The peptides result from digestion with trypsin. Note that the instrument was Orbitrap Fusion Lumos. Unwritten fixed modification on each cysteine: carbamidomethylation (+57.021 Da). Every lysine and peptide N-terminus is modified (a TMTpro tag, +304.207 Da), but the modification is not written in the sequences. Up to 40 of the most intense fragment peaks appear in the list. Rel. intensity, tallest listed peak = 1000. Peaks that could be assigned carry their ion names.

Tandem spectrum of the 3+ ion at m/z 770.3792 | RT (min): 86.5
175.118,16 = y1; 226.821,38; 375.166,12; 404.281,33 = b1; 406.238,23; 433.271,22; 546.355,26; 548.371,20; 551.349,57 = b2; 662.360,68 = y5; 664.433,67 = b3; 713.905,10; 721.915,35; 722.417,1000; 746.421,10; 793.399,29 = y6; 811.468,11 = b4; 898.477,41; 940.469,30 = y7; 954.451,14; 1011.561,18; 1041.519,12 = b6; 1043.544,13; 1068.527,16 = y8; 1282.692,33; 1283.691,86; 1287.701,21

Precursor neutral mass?
2308.116 Da [(m/z − 1.00728) × 3].

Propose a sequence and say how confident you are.
#1 VFIM(ox)DDAEQFMPNYLR, 99%

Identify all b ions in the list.
b1, b2, b3, b4 and b6.